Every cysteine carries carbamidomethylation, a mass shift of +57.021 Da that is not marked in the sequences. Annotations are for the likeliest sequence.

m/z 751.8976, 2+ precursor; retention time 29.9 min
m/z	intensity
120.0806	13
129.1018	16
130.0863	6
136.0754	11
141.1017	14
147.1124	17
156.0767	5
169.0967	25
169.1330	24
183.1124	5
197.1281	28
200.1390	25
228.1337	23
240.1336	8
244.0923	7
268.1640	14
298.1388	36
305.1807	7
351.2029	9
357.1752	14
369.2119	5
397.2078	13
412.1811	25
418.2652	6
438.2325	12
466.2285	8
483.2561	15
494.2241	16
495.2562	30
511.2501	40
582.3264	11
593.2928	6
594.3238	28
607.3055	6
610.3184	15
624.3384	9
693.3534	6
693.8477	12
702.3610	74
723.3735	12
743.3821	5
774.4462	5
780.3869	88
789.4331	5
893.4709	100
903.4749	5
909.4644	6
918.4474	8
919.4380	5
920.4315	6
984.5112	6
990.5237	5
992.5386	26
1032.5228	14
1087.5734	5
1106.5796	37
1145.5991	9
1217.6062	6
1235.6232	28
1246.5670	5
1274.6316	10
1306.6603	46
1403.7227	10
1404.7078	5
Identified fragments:
120.0806 → F immonium
129.1018 → y1-H2O
130.0863 → y1-NH3
141.1017 → internal-PA-CO
147.1124 → y1
169.0967 → internal-PA
169.1330 → a2
197.1281 → b2
244.0923 → internal-EN
268.1640 → b3
298.1388 → internal-PAE
351.2029 → y3
369.2119 → a4
397.2078 → b4
412.1811 → internal-PAEN
438.2325 → y4
483.2561 → a5
494.2241 → b5-NH3
495.2562 → y5
511.2501 → b5
582.3264 → a6
593.2928 → b6-NH3
594.3238 → y6
610.3184 → b6
624.3384 → internal-PAENVL
693.3534 → y14-H2O^2
693.8477 → y14-NH3^2
702.3610 → y14^2
743.3821 → parent-NH3^2
780.3869 → y8
893.4709 → y9
909.4644 → b9
990.5237 → b10-H2O
992.5386 → y10
1106.5796 → y11
1217.6062 → y12-H2O
1235.6232 → y12
1306.6603 → y13
1403.7227 → y14
Top hit: VPAENVLGEVGSGFK - confident, 99%
Chemical formula: C67H107N17O22 | Theoretical neutral mass: 1501.7777 Da | Precursor error: +2.0 ppm | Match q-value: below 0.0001 | From protein: Very long-chain specific acyl-CoA dehydrogenase, mitochondrial (ACADVL, A0A8C0QBB6) | Position in protein: 337-351 | Organism: Canis lupus | Neutral mass: 1501.781 Da

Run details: Source organism: Canis lupus lupus. Sample details: material: periodontal ligament stem cells. Proteolytic enzyme: trypsin. Mass spectrometer: Q Exactive.